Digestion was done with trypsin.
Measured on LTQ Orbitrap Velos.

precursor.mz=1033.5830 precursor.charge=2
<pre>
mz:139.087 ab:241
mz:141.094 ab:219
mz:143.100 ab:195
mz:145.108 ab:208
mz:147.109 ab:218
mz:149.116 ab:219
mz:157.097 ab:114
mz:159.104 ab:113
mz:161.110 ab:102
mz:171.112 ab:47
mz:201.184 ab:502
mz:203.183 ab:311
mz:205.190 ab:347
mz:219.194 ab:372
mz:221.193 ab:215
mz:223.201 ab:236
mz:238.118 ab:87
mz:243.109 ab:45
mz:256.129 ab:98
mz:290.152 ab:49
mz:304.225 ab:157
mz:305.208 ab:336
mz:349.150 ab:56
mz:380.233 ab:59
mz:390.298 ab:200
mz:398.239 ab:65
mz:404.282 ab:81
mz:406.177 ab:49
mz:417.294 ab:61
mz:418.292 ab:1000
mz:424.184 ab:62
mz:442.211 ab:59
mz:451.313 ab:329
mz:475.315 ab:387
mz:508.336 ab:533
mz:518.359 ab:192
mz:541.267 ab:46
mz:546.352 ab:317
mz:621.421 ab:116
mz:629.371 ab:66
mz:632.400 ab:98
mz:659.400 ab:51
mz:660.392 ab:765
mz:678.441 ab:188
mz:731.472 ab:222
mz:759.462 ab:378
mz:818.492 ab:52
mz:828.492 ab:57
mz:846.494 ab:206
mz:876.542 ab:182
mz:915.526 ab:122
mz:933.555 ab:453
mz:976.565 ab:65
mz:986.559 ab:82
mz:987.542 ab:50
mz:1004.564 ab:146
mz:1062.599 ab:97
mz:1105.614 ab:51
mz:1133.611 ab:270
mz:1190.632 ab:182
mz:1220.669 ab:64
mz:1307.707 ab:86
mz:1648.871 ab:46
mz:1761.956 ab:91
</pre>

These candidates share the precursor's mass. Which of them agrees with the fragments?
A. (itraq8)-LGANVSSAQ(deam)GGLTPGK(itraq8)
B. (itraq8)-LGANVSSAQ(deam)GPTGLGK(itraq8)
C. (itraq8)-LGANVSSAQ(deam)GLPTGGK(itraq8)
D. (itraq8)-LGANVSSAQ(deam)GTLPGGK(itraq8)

Final answer: B, (itraq8)-LGANVSSAQ(deam)GPTGLGK(itraq8). Matched fragment ions of the b and y series: 17 for A, 19 for B, 17 for C and 17 for D.

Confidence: 99%
Marked peaks: 418.292 = b1, 660.392 = b4, 508.336 = y2, 933.555 = y7, 475.315 = b2, 759.462 = b5, 305.208 = cleaved tag, 451.313 = y1, 546.352 = b3, 1133.611 = b9, 731.472 = a5, 846.494 = b6, 390.298 = a1, 518.359 = a3, 678.441 = y4, 876.542 = y6, 1190.632 = b10, 1004.564 = b8, 915.526 = b7-H2O, 621.421 = y3, 256.129 = GPT internal, 632.400 = a4, 1062.599 = y8, 238.118 = GPT-H2O internal, 1307.707 = y11, 986.559 = b8-H2O, 976.565 = a8, 1220.669 = y10, 828.492 = b6-H2O, 1105.614 = a9, 987.542 = b8-NH3, 171.112 = GL internal, 1648.871 = y15, 243.109 = GAN internal